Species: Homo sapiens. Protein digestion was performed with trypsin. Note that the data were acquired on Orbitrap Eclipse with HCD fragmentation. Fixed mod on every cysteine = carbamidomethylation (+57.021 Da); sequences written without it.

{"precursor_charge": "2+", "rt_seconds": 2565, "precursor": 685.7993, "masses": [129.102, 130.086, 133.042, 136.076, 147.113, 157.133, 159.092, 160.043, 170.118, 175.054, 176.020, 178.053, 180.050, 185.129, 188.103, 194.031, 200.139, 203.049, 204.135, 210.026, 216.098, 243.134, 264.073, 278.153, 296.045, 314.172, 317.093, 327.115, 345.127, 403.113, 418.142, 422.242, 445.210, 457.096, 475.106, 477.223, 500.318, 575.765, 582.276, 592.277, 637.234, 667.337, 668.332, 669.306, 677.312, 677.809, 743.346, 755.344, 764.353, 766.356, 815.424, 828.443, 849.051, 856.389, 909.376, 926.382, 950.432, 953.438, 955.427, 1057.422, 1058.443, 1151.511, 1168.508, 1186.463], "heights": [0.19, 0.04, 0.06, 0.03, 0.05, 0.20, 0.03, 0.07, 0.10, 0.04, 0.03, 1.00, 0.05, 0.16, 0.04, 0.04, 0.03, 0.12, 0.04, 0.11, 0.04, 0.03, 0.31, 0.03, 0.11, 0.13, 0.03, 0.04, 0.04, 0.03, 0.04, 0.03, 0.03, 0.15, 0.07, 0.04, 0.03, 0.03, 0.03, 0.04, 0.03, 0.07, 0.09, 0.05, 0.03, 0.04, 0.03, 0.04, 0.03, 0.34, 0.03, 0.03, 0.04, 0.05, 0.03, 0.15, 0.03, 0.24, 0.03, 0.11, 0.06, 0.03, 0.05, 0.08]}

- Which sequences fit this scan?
    ALEMCPSCFQK [99%]

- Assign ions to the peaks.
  {"y6": 766.356, "a2": 157.133, "y1-H2O": 129.102, "b2": 185.129, "y7": 926.382, "b3": 314.172, "y8": 1057.422, "y9": 1186.463, "imm(C(cam))": 133.042, "y1": 147.113, "y5": 669.306, "y1-NH3": 130.086, "b4": 445.210, "y7-NH3": 909.376, "y4": 582.276, "y3": 422.242}

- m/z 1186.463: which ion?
  The identity of the m/z 1186.463 peak is y9: the last 9 residues (EMCPSCFQK), charge 1+.

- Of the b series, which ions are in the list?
  b2, b3 and b4.

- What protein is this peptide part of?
  Tetratricopeptide repeat protein 1 (TTC1, Q99614), residues 142 to 152.

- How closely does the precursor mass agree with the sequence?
  Compared with the calculated m/z (685.7987), the error amounts to +0.9 ppm.